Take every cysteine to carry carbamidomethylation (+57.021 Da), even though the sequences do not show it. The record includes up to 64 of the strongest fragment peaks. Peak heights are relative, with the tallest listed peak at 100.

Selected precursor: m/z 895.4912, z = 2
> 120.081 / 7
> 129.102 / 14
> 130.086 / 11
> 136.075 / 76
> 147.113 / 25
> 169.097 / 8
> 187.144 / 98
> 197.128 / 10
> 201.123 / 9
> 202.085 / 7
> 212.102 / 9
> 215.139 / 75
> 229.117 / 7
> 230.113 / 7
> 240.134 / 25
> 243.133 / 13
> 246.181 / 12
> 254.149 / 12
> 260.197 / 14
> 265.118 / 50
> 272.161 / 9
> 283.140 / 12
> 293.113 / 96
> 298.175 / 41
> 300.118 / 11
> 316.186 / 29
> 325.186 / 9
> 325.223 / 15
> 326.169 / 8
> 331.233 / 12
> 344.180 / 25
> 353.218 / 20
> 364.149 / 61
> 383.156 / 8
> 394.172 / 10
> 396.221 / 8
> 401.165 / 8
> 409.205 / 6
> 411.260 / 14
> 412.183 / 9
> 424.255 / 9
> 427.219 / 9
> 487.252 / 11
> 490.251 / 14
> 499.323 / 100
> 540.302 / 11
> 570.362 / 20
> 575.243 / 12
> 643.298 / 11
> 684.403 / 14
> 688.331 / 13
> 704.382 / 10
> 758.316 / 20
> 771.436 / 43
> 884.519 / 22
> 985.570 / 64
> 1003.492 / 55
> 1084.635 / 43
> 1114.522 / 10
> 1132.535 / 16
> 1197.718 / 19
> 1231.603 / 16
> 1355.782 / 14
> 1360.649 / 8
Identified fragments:
147.11 → y1
260.20 → y2
331.23 → y3
499.32 → y5
570.36 → y6
684.40 → y7
771.44 → y8
884.52 → y9
985.57 → y10
1084.64 → y11
1197.72 → y12
1355.78 → y14
293.11 → b2
364.15 → b3
129.10 → y1-H2O
130.09 → y1-NH3
575.24 → b6-H2O
688.33 → b7-H2O
265.12 → a2
169.10 → int AP
187.14 → int TL-CO
197.13 → int TL-H2O
201.12 → int VT
212.10 → int AGT-H2O
215.14 → int TL
230.11 → int AGT
240.13 → int APA
254.15 → int GTL-H2O
272.16 → int GTL
283.14 → int NAP
353.22 → int PAAI
136.08 → imm Y
Leading candidate: YEAAGTLVTLSNAPAAIK - 99%
Chemical formula: C80H132N20O26 | Calculated monoisotopic mass: 1788.9622 Da | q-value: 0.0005 | Residues whose order the peaks leave open: Y1-E2, G5-T6, P14-A15

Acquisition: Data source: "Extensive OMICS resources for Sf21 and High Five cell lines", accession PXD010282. The study covers Spodoptera frugiperda and Trichoplusia ni. Conditions of this sample: strain: Sf21; material: cells; extract: tryptic peptides, high pH reversed-phase prefractionated; method: MaxQuant Andromeda peak list, HCD FTMS. The protease here was trypsin. These are deconvoluted peaks, so an ion of higher charge, the precursor included, can appear at its 1+ m/z.